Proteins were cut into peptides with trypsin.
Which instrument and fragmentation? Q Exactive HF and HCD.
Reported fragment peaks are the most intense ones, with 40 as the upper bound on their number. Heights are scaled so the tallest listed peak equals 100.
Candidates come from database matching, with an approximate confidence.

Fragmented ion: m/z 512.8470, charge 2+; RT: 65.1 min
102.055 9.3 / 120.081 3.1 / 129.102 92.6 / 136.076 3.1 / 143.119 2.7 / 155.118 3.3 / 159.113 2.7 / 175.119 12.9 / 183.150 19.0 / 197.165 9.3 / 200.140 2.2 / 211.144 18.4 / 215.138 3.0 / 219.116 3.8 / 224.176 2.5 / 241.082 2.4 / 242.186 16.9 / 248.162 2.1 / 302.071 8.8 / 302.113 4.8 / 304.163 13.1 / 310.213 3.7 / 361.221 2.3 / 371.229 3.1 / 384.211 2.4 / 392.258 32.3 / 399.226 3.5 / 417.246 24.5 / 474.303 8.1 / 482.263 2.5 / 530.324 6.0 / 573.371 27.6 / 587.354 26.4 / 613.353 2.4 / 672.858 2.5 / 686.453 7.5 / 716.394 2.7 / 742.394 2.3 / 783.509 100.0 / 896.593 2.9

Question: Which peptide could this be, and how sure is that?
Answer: KIPIVLVSR (prob. 99%)

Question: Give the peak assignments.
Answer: y1 at 175.119 | y3 at 361.221 | y4 at 474.303 | y5 at 573.371 | y6 at 686.453 | y7 at 783.509 | y7++ at 392.258 | y8 at 896.593 | b2 at 242.186 | b2-H2O at 224.176 | int(IP-CO) at 183.150 | int(IP) at 211.144 | int(PIV) at 310.213

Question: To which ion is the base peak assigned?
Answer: The ion y7 accounts for m/z 783.509: the last 7 residues (PIVLVSR), charge 1+.

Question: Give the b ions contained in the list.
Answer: b2.